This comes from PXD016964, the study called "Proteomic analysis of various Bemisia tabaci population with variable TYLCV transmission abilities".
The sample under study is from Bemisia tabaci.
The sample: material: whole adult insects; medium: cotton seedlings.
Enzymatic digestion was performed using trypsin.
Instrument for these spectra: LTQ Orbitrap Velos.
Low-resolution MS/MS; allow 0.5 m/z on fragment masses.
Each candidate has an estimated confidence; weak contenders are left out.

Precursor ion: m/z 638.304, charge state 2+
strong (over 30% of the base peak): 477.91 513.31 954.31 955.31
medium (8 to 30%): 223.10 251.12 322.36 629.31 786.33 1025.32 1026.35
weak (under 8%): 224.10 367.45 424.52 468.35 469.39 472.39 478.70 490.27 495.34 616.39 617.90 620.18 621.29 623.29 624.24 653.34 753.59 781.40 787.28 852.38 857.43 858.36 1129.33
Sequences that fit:
#1 SYAPAYQAGGYK [firm]
Modified residues: none
Calculated mass: 1274.5932 Da
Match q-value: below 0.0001
Source protein: Cuticular protein (BEMITA_LOCUS4202, A0A9P0C8N0)
Neutral mass: 1274.593 Da
Peak assignments:
| m/z | ion |
|---|---|
| 424.52 | y4 |
| 495.34 | y5 +A |
| 623.29 | y6 +Q |
| 786.33 | y7 +Y |
| 857.43 | y8 +A |
| 954.31 | y9 +P |
| 477.91 | y9 2+ |
| 1025.32 | y10 +A |
| 513.31 | y10 2+ |
| 251.12 | b2 +SY |
| 322.36 | b3 +A |
| 490.27 | b5 +PA |
| 653.34 | b6 +Y |
| 781.40 | b7 +Q |
| 852.38 | b8 +A |
| 223.10 | a2 |
| 629.31 | precursor-H2O 2+ |
| 624.24 | y6 M+1 |
| 787.28 | y7 M+1 |
| 858.36 | y8 M+1 |
| 955.31 | y9 M+1 |
| 1026.35 | y10 M+1 |